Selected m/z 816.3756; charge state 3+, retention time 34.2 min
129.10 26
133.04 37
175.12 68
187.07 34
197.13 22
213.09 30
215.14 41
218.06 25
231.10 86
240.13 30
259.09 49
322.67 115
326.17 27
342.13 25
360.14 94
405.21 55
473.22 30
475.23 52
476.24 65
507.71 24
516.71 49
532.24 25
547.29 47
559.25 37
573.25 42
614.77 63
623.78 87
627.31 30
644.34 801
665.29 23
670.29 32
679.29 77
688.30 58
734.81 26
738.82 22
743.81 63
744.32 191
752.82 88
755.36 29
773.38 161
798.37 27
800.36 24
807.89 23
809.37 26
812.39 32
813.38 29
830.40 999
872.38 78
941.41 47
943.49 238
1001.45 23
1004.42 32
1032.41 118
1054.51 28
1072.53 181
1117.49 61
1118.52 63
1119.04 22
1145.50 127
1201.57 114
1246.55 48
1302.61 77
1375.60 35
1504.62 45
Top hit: GSSSRGPDAGC(+57.02)LTEELGEPAATER
Match probability: 99%
Not ruled out: nothing close
Modifications: carbamidomethylation on C11
Mass error: +0.8 ppm
Matched intensity: 92%
Order not fixed by the main ion series: G1-R5, P7-D8, A9-G10, T22-E23
Peak annotations:
y8 830.40
y6 644.34
y9 943.49
b8 744.32
y10 1072.53
y7 773.38
b12 1145.50
b11 1032.41
y6^2+ 322.67
y11 1201.57
int. TEE 360.14
b15^2+ 752.82
b13^2+ 623.78
int. TE 231.10
b10 872.38
b14-18^2+ 679.29
y12 1302.61
y1 175.12
y4 476.24
b15-18^2+ 743.81
b13-18^2+ 614.77
b14^2+ 688.30
y3 405.21
b5 475.23
b11^2+ 516.71
int. EE 259.09
b13 1246.55
y5 547.29
b15 1504.62
b12^2+ 573.25
int. LT 215.14
imm(C(cam)) 133.04
b14 1375.60
int. DA 187.07
a11 1004.42
y8-18 812.39
int. PD 213.09
int. LTEE 473.22
y6-17 627.31
int. PAA 240.13
y8-17 813.38
y7-18 755.36
y10-18 1054.51
b16^2+ 809.37
int. TEE-18 342.13
b6 532.24
int. GC(+57.02) 218.06
b16-18^2+ 800.36
b11-18^2+ 507.71
int. LT-18 197.13

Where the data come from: Spectra were acquired by HCD fragmentation. Origin: chemical peptide synthesis.